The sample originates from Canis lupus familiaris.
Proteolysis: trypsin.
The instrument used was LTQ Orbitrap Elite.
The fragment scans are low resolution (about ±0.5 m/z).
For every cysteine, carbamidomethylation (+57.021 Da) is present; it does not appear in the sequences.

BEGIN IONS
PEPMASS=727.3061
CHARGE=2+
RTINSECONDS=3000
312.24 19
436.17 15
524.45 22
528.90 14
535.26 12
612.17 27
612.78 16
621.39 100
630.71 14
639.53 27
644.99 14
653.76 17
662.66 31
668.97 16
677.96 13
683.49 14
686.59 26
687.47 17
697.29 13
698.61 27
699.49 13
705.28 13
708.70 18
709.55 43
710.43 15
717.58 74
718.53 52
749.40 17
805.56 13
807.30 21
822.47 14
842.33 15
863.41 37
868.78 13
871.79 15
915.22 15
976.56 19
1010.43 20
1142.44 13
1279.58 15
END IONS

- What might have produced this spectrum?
  PDACFNHNGEHR
Reliability: 0.99

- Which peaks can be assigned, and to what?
  312.24 → y2
612.17 → y5
749.40 → y6
863.41 → y7
1010.43 → y8
621.39 → y10++
705.28 → b6
842.33 → b7
1142.44 → b10
1279.58 → b11